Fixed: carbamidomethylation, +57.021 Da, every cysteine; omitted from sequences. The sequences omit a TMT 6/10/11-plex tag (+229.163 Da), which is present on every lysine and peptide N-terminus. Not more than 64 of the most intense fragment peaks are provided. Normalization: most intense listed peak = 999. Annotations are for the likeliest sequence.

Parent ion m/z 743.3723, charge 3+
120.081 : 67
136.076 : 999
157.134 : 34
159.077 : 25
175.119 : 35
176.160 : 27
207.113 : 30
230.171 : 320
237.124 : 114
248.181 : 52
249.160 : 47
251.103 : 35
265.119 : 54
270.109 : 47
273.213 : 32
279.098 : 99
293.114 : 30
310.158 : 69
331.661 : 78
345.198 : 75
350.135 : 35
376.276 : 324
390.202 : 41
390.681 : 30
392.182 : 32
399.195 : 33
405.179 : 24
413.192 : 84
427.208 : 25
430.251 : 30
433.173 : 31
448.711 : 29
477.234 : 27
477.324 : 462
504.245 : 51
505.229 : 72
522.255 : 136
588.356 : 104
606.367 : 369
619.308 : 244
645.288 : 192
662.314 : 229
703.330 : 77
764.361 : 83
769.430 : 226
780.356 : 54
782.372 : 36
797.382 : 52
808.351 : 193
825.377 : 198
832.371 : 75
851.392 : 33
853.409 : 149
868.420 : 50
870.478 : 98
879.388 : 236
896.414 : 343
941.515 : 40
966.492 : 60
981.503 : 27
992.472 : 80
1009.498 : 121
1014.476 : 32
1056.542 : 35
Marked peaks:
136.076	immonium Y
477.324	y2
606.367	y3
896.414	b5
376.276	y1
230.171	cleaved tag
879.388	b5-NH3
662.314	b3
769.430	y4
825.377	b4
808.351	b4-NH3
645.288	b3-NH3
1009.498	b6
237.124	TY-CO internal
588.356	y3-H2O
279.098	YD internal
870.478	y5
413.192	b4²⁺
992.472	b6-NH3
331.661	b3²⁺
345.198	b1
505.229	b2
265.119	TY internal
797.382	a4
868.420	a5
941.515	y6
350.135	YDA internal
1056.542	y7
251.103	YD-CO internal
392.182	LYD internal
293.114	YE internal
448.711	b5²⁺
981.503	a6
477.234	a2
Proposed sequence: DCR[Deamidated]YALYDATYETK 0.90
Error: +3.5 ppm | Explained intensity: 76% | Cleavages seen: 13 of 13 | Precursor neutral mass: 2227.095 Da

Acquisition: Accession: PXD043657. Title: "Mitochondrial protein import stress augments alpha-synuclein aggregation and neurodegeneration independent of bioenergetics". The sample originates from Mus musculus. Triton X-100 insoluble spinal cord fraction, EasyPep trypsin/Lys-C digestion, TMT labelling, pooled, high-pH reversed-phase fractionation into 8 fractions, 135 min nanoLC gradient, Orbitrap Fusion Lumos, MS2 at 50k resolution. Sample conditions: material: spinal cord, Triton X-100 insoluble fraction; extract: 0.5% Triton X-100 insoluble fraction. Protease for the digest: trypsin. Spectra from Orbitrap Fusion Lumos.